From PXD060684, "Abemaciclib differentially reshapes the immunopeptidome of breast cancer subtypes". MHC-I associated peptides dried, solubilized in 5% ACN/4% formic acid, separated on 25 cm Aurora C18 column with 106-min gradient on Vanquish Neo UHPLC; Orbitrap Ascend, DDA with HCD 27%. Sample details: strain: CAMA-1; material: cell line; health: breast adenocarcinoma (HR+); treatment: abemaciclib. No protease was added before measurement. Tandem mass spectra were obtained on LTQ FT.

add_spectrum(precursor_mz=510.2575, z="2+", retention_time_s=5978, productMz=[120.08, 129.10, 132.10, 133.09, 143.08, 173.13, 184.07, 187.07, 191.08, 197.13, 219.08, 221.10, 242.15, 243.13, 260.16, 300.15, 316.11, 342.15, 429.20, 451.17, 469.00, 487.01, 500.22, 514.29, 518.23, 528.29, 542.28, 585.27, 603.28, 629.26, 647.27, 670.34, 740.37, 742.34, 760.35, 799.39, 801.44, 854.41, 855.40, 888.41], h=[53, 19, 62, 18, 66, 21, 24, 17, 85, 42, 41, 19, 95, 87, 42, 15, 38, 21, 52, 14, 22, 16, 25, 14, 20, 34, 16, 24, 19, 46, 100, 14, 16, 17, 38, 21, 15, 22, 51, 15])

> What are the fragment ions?
132.10,y1
260.16,y2
801.44,y7
219.08,b2
518.23,b5
647.27,b6
760.35,b7
888.41,b8
242.15,y2-H2O
243.13,y2-NH3
670.34,y6-H2O
500.22,b5-H2O
629.26,b6-H2O
742.34,b7-H2O
191.08,a2
187.07,internal GE
300.15,internal LGE
316.11,internal GEE
429.20,internal LGEE

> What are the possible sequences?
SMLGEEIQL
Reliability: very high

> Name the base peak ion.
The signal at m/z 647.27 is annotated b6: the first 6 residues (SMLGEE), charge 1+.